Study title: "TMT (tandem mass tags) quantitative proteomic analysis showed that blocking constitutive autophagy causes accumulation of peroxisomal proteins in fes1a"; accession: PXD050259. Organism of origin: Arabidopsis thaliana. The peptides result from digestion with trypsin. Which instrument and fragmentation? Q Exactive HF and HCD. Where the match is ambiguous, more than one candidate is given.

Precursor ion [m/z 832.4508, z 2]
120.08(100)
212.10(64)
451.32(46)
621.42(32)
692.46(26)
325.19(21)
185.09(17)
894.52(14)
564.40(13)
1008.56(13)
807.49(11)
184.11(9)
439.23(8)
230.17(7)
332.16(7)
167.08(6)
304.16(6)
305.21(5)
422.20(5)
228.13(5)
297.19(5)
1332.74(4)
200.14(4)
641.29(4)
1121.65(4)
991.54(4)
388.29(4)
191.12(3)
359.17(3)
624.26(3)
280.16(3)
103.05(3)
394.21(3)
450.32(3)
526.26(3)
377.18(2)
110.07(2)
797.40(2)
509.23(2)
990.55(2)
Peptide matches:
1. [+42.0106]-AAFPNLNSDAGLK[+304.2071] (99%)
Molecular formula: C68[13C]7H119N17[15N]2O23
Calculated mass: 1662.8902 Da
Mass error: -1.9 ppm
Cleavages seen: 10 of 12
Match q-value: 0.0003
Neutral mass: 1662.887 Da
Residues the ladder does not order: A1-A2, P4-N5
Identified fragments:
120.08(100) <imm F>
212.10(64) <int(PN)>
451.32(46) <y1>
621.42(32) <y3>
692.46(26) <y4>
325.19(21) <int(PNL)>
185.09(17) <b2>
894.52(14) <y6>
564.40(13) <y2>
1008.56(13) <y7>
807.49(11) <y5>
184.11(9) <int(PN-CO)>
439.23(8) <int(PNLN)>
230.17(7) <unknown>
332.16(7) <b3>
167.08(6) <b2-H2O>
304.16(6) <a3>
305.21(5) <whole tag>
422.20(5) <unknown>
228.13(5) <int(NL)>
297.19(5) <unknown>
1332.74(4) <y10>
200.14(4) <int(NL-CO)>
641.29(4) <int(PNLNSD)>
1121.65(4) <y8>
991.54(4) <y7-NH3>
388.29(4) <unknown>
191.12(3) <unknown>
359.17(3) <int(FPN)>
624.26(3) <unknown>
280.16(3) <unknown>
103.05(3) <unknown>
394.21(3) <unknown>
450.32(3) <unknown>
526.26(3) <int(PNLNS)>
377.18(2) <unknown>
110.07(2) <unknown>
797.40(2) <unknown>
509.23(2) <unknown>
990.55(2) <y7-H2O>